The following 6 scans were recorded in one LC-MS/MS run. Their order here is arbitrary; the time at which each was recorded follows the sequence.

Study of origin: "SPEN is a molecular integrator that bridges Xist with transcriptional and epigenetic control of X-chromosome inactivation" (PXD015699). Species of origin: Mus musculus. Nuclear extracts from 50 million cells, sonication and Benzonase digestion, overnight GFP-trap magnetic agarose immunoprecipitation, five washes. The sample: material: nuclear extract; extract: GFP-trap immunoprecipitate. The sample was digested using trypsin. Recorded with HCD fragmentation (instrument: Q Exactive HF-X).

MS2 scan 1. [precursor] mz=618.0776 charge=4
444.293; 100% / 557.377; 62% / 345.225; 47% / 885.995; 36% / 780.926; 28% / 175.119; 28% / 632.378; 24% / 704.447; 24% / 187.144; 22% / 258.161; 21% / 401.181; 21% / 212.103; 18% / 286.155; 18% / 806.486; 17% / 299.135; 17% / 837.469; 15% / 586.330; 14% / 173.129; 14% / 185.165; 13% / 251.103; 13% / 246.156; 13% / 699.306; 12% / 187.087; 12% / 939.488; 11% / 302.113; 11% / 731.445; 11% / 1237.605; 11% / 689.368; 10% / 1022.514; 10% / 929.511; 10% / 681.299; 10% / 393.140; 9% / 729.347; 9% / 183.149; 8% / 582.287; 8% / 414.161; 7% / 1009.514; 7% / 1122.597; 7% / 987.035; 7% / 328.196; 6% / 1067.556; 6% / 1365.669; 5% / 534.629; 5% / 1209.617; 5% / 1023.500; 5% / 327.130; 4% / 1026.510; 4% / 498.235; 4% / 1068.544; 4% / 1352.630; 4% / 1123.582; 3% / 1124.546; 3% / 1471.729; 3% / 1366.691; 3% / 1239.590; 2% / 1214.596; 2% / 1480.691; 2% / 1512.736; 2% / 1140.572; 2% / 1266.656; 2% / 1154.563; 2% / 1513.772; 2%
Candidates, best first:
- VWDPNSPLTDRQIDQFLVVAR	almost certain
Fragment assignments:
444.293; 100% (y4) / 557.377; 62% (y5) / 345.225; 47% (y3) / 885.995; 36% (y15 2+) / 780.926; 28% (y13 2+) / 175.119; 28% (y1) / 632.378; 24% (n/a) / 704.447; 24% (y6) / 187.144; 22% (n/a) / 258.161; 21% (a2) / 401.181; 21% (b3) / 212.103; 18% (internal-PN) / 286.155; 18% (b2) / 806.486; 17% (n/a) / 299.135; 17% (internal-PNS) / 837.469; 15% (y14 2+) / 586.330; 14% (y10-NH3 2+) / 173.129; 14% (n/a) / 185.165; 13% (n/a) / 251.103; 13% (n/a) / 246.156; 13% (y2) / 699.306; 12% (b6) / 187.087; 12% (n/a) / 939.488; 11% (n/a) / 302.113; 11% (internal-WD) / 731.445; 11% (n/a) / 1237.605; 11% (n/a) / 689.368; 10% (n/a) / 1022.514; 10% (n/a) / 929.511; 10% (y16 2+) / 681.299; 10% (b6-H2O) / 393.140; 9% (n/a) / 729.347; 9% (n/a) / 183.149; 8% (n/a) / 582.287; 8% (n/a) / 414.161; 7% (internal-DPNS) / 1009.514; 7% (n/a) / 1122.597; 7% (n/a) / 987.035; 7% (n/a) / 328.196; 6% (y3-NH3) / 1067.556; 6% (n/a) / 1365.669; 5% (n/a) / 534.629; 5% (n/a) / 1209.617; 5% (n/a) / 1023.500; 5% (n/a) / 327.130; 4% (internal-DPN) / 1026.510; 4% (n/a) / 498.235; 4% (b4) / 1068.544; 4% (n/a) / 1352.630; 4% (n/a) / 1123.582; 3% (n/a) / 1124.546; 3% (n/a) / 1471.729; 3% (n/a) / 1366.691; 3% (n/a) / 1239.590; 2% (n/a) / 1214.596; 2% (n/a) / 1480.691; 2% (n/a) / 1512.736; 2% (n/a) / 1140.572; 2% (n/a) / 1266.656; 2% (n/a) / 1154.563; 2% (n/a) / 1513.772; 2% (n/a)
Retention time: 83.4 min

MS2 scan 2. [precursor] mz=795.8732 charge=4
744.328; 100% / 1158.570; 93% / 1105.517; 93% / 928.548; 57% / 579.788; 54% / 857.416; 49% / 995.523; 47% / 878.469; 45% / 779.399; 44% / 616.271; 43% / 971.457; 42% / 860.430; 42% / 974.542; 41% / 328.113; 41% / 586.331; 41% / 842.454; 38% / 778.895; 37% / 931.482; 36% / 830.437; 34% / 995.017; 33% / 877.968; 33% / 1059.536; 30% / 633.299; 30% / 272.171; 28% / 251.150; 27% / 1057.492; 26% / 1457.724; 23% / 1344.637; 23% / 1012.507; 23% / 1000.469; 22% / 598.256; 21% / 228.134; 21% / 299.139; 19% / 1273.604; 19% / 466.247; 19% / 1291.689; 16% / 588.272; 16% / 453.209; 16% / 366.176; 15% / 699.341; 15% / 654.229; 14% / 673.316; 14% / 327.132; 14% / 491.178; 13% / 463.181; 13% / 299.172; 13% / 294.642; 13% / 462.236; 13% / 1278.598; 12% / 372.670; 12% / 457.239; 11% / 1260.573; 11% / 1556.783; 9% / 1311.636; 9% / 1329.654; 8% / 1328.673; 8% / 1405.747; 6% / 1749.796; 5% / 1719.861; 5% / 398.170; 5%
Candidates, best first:
- LHDSYQLNPDDYYVLADPWRQEWEK	almost certain
Fragment assignments:
744.328; 100% (b6) / 1158.570; 93% (y8) / 1105.517; 93% (y17 2+) / 928.548; 57% (n/a) / 579.788; 54% (y8 2+) / 857.416; 49% (b7) / 995.523; 47% (n/a) / 878.469; 45% (n/a) / 779.399; 44% (y12 2+ isotope) / 616.271; 43% (b5) / 971.457; 42% (b8) / 860.430; 42% (y13 2+) / 974.542; 41% (n/a) / 328.113; 41% (internal-PDD) / 586.331; 41% (n/a) / 842.454; 38% (n/a) / 778.895; 37% (y12 2+) / 931.482; 36% (n/a) / 830.437; 34% (n/a) / 995.017; 33% (n/a) / 877.968; 33% (n/a) / 1059.536; 30% (n/a) / 633.299; 30% (n/a) / 272.171; 28% (n/a) / 251.150; 27% (b2) / 1057.492; 26% (n/a) / 1457.724; 23% (y11) / 1344.637; 23% (y10) / 1012.507; 23% (n/a) / 1000.469; 22% (n/a) / 598.256; 21% (b5-H2O) / 228.134; 21% (internal-LN) / 299.139; 19% (internal-YY-CO) / 1273.604; 19% (y9) / 466.247; 19% (n/a) / 1291.689; 16% (n/a) / 588.272; 16% (n/a) / 453.209; 16% (b4) / 366.176; 15% (b3) / 699.341; 15% (n/a) / 654.229; 14% (n/a) / 673.316; 14% (n/a) / 327.132; 14% (internal-YY) / 491.178; 13% (internal-PDDY) / 463.181; 13% (n/a) / 299.172; 13% (n/a) / 294.642; 13% (n/a) / 462.236; 13% (y3) / 1278.598; 12% (n/a) / 372.670; 12% (b6 2+) / 457.239; 11% (n/a) / 1260.573; 11% (n/a) / 1556.783; 9% (y12) / 1311.636; 9% (n/a) / 1329.654; 8% (n/a) / 1328.673; 8% (n/a) / 1405.747; 6% (n/a) / 1749.796; 5% (n/a) / 1719.861; 5% (y13) / 398.170; 5% (n/a)
Retention time: 79.9 min

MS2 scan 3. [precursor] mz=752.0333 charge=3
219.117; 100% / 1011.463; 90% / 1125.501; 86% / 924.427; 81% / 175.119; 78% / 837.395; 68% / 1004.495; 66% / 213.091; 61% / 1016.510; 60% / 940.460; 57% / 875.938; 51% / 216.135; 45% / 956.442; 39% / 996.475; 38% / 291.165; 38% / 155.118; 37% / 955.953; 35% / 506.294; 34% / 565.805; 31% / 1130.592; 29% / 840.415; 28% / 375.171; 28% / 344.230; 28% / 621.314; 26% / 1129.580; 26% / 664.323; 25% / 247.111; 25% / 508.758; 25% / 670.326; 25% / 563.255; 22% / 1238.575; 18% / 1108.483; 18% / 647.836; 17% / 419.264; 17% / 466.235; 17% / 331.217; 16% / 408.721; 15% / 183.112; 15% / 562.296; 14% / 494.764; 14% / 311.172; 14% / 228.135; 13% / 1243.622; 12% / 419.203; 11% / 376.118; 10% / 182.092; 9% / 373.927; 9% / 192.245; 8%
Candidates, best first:
- KSKPLSDMELNSSSEDSKGSK	almost certain
Fragment assignments:
219.117; 100% (n/a) / 1011.463; 90% (y10) / 1125.501; 86% (y11) / 924.427; 81% (y9) / 175.119; 78% (n/a) / 837.395; 68% (y8) / 1004.495; 66% (n/a) / 213.091; 61% (n/a) / 1016.510; 60% (b9) / 940.460; 57% (n/a) / 875.938; 51% (n/a) / 216.135; 45% (b2) / 956.442; 39% (n/a) / 996.475; 38% (n/a) / 291.165; 38% (y3) / 155.118; 37% (n/a) / 955.953; 35% (n/a) / 506.294; 34% (y5) / 565.805; 31% (n/a) / 1130.592; 29% (b10 isotope) / 840.415; 28% (n/a) / 375.171; 28% (n/a) / 344.230; 28% (b3) / 621.314; 26% (y6) / 1129.580; 26% (b10) / 664.323; 25% (n/a) / 247.111; 25% (n/a) / 508.758; 25% (b9 2+) / 670.326; 25% (n/a) / 563.255; 22% (y11 2+) / 1238.575; 18% (y12) / 1108.483; 18% (y11-NH3) / 647.836; 17% (n/a) / 419.264; 17% (y4) / 466.235; 17% (n/a) / 331.217; 16% (n/a) / 408.721; 15% (n/a) / 183.112; 15% (n/a) / 562.296; 14% (n/a) / 494.764; 14% (n/a) / 311.172; 14% (n/a) / 228.135; 13% (internal-LN) / 1243.622; 12% (b11) / 419.203; 11% (y8 2+) / 376.118; 10% (internal-DME) / 182.092; 9% (n/a) / 373.927; 9% (n/a) / 192.245; 8% (n/a)
Retention time: 25.5 min

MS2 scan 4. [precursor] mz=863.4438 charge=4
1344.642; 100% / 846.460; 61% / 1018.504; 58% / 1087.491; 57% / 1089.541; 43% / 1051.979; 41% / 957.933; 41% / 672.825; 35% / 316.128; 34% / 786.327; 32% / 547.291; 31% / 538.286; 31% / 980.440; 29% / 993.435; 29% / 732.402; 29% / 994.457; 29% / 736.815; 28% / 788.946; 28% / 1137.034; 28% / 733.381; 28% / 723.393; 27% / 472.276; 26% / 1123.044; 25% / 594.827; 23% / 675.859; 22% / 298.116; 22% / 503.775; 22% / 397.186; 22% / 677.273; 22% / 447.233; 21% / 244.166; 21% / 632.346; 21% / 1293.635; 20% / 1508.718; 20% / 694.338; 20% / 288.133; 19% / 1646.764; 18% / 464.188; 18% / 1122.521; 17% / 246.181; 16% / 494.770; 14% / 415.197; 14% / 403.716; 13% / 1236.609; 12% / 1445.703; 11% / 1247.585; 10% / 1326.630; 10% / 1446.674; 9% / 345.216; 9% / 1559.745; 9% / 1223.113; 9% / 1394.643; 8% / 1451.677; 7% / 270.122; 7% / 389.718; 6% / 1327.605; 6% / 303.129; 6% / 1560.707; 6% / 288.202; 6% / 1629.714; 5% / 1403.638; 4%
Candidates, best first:
- KRPSAEHSLSIGSLLDISNTPESSIHYGETPK	almost certain
Fragment assignments:
1344.642; 100% (y12) / 846.460; 61% (b16 2+) / 1018.504; 58% (n/a) / 1087.491; 57% (n/a) / 1089.541; 43% (n/a) / 1051.979; 41% (n/a) / 957.933; 41% (n/a) / 672.825; 35% (y12 2+) / 316.128; 34% (n/a) / 786.327; 32% (n/a) / 547.291; 31% (b10 2+) / 538.286; 31% (b10-H2O 2+) / 980.440; 29% (n/a) / 993.435; 29% (n/a) / 732.402; 29% (b14 2+) / 994.457; 29% (n/a) / 736.815; 28% (n/a) / 788.946; 28% (b15 2+) / 1137.034; 28% (n/a) / 733.381; 28% (n/a) / 723.393; 27% (b14-H2O 2+) / 472.276; 26% (n/a) / 1123.044; 25% (y21 2+) / 594.827; 23% (b11-H2O 2+) / 675.859; 22% (b13 2+) / 298.116; 22% (n/a) / 503.775; 22% (b9 2+) / 397.186; 22% (n/a) / 677.273; 22% (n/a) / 447.233; 21% (b8 2+) / 244.166; 21% (y2) / 632.346; 21% (b12 2+) / 1293.635; 20% (n/a) / 1508.718; 20% (n/a) / 694.338; 20% (y6) / 288.133; 19% (n/a) / 1646.764; 18% (y15) / 464.188; 18% (n/a) / 1122.521; 17% (n/a) / 246.181; 16% (n/a) / 494.770; 14% (b9-H2O 2+) / 415.197; 14% (n/a) / 403.716; 13% (b7 2+) / 1236.609; 12% (n/a) / 1445.703; 11% (y13) / 1247.585; 10% (y11) / 1326.630; 10% (y12-H2O) / 1446.674; 9% (n/a) / 345.216; 9% (y3) / 1559.745; 9% (y14) / 1223.113; 9% (y23 2+) / 1394.643; 8% (n/a) / 1451.677; 7% (n/a) / 270.122; 7% (n/a) / 389.718; 6% (n/a) / 1327.605; 6% (y12-NH3) / 303.129; 6% (internal-SNT) / 1560.707; 6% (n/a) / 288.202; 6% (n/a) / 1629.714; 5% (n/a) / 1403.638; 4% (n/a)
Retention time: 58.7 min

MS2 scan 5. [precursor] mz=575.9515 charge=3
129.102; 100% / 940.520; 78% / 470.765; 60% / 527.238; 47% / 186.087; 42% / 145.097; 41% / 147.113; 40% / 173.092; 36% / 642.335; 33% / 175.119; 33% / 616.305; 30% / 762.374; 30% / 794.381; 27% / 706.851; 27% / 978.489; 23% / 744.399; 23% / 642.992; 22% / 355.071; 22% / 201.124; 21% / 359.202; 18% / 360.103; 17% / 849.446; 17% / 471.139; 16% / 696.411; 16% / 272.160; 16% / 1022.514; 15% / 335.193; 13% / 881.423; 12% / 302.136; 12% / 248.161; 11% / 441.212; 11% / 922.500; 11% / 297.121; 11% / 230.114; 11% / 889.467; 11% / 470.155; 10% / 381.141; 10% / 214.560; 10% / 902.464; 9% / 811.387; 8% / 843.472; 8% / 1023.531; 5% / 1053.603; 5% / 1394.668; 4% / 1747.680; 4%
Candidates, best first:
- ANQEDDIPVKGSHSTK	almost certain
Fragment assignments:
129.102; 100% (y1-H2O) / 940.520; 78% (y9) / 470.765; 60% (y9 2+) / 527.238; 47% (n/a) / 186.087; 42% (b2) / 145.097; 41% (n/a) / 147.113; 40% (y1) / 173.092; 36% (n/a) / 642.335; 33% (y12 2+) / 175.119; 33% (n/a) / 616.305; 30% (y6) / 762.374; 30% (y14-NH3 2+) / 794.381; 27% (n/a) / 706.851; 27% (y13 2+) / 978.489; 23% (n/a) / 744.399; 23% (y7) / 642.992; 22% (n/a) / 355.071; 22% (n/a) / 201.124; 21% (n/a) / 359.202; 18% (n/a) / 360.103; 17% (internal-EDD) / 849.446; 17% (n/a) / 471.139; 16% (n/a) / 696.411; 16% (n/a) / 272.160; 16% (n/a) / 1022.514; 15% (n/a) / 335.193; 13% (y3) / 881.423; 12% (n/a) / 302.136; 12% (n/a) / 248.161; 11% (y2) / 441.212; 11% (n/a) / 922.500; 11% (y9-H2O) / 297.121; 11% (b3-NH3) / 230.114; 11% (n/a) / 889.467; 11% (n/a) / 470.155; 10% (n/a) / 381.141; 10% (n/a) / 214.560; 10% (n/a) / 902.464; 9% (n/a) / 811.387; 8% (n/a) / 843.472; 8% (y8) / 1023.531; 5% (n/a) / 1053.603; 5% (y10) / 1394.668; 4% (n/a) / 1747.680; 4% (n/a)
Retention time: 21.4 min

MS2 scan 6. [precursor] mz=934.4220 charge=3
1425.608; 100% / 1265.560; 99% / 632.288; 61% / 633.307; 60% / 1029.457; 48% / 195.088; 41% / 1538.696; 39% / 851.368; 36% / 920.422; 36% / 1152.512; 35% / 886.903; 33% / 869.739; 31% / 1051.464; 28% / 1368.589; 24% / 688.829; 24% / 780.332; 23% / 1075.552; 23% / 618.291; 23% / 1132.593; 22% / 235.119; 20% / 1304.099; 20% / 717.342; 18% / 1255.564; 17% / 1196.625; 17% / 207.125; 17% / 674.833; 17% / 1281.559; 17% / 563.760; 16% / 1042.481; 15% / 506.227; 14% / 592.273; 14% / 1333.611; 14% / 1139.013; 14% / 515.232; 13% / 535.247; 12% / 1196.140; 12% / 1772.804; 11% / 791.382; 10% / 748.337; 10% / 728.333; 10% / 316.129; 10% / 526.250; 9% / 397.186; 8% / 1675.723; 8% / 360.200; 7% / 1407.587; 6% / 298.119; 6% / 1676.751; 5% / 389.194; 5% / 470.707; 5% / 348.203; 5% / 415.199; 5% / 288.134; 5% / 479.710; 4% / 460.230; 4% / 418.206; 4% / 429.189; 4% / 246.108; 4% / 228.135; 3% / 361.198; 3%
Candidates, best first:
- HGPPHAMETAPHLGSETMATDSWGQR	almost certain
Fragment assignments:
1425.608; 100% (y13) / 1265.560; 99% (n/a) / 632.288; 61% (b12 2+) / 633.307; 60% (y5) / 1029.457; 48% (b10) / 195.088; 41% (b2) / 1538.696; 39% (y14) / 851.368; 36% (n/a) / 920.422; 36% (y8) / 1152.512; 35% (y10) / 886.903; 33% (y16 2+) / 869.739; 31% (n/a) / 1051.464; 28% (y9) / 1368.589; 24% (y12) / 688.829; 24% (b13 2+) / 780.332; 23% (n/a) / 1075.552; 23% (n/a) / 618.291; 23% (n/a) / 1132.593; 22% (n/a) / 235.119; 20% (internal-PH) / 1304.099; 20% (y24 2+) / 717.342; 18% (b14 2+) / 1255.564; 17% (y23 2+) / 1196.625; 17% (n/a) / 207.125; 17% (internal-PH-CO) / 674.833; 17% (n/a) / 1281.559; 17% (y11) / 563.760; 16% (b11 2+) / 1042.481; 15% (n/a) / 506.227; 14% (b10-H2O 2+) / 592.273; 14% (n/a) / 1333.611; 14% (n/a) / 1139.013; 14% (n/a) / 515.232; 13% (b10 2+) / 535.247; 12% (n/a) / 1196.140; 12% (n/a) / 1772.804; 11% (y16) / 791.382; 10% (n/a) / 748.337; 10% (y6) / 728.333; 10% (b7) / 316.129; 10% (n/a) / 526.250; 9% (b5) / 397.186; 8% (n/a) / 1675.723; 8% (n/a) / 360.200; 7% (y3) / 1407.587; 6% (y13-H2O) / 298.119; 6% (n/a) / 1676.751; 5% (n/a) / 389.194; 5% (b4) / 470.707; 5% (b9-H2O 2+) / 348.203; 5% (internal-PHL) / 415.199; 5% (n/a) / 288.134; 5% (n/a) / 479.710; 4% (b9 2+) / 460.230; 4% (n/a) / 418.206; 4% (n/a) / 429.189; 4% (b8 2+) / 246.108; 4% (n/a) / 228.135; 3% (n/a) / 361.198; 3% (a4)
Retention time: 43.2 min